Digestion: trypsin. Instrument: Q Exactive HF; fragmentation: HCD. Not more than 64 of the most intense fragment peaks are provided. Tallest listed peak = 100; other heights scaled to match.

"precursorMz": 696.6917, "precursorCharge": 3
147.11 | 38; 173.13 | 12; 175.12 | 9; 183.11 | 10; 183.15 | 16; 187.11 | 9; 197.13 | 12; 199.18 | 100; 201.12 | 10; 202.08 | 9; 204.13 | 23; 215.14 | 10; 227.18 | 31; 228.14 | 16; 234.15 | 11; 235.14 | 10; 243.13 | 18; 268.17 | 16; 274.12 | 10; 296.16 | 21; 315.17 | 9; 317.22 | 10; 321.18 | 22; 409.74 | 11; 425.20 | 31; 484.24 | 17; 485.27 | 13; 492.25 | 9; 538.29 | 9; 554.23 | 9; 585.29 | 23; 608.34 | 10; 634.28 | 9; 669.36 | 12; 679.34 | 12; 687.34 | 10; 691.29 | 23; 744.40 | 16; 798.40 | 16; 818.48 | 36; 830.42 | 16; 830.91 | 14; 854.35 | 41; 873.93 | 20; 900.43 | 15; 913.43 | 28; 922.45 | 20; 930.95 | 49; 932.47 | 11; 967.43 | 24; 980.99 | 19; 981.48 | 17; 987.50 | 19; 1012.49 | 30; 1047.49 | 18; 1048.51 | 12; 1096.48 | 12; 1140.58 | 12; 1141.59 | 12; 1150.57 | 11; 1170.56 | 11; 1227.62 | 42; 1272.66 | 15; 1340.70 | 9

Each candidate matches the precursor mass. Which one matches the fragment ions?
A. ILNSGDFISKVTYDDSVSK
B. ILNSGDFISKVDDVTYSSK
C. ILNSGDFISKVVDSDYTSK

Final answer: B, ILNSGDFISKVDDVTYSSK. Ion types: b and y; matched: 7 for A, 9 for B and 7 for C.

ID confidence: 99%
Identified fragments: 199.18 is a2, 147.11 is y1, 227.18 is b2, 585.29 is y5, 321.18 is y3, 922.45 is y17-H2O(2+), 484.24 is y4, 1272.66 is b12-NH3, 830.91 is y15(2+), 485.27 is b5, 234.15 is y2, 538.29 is b10(2+), 315.17 is internal-LNS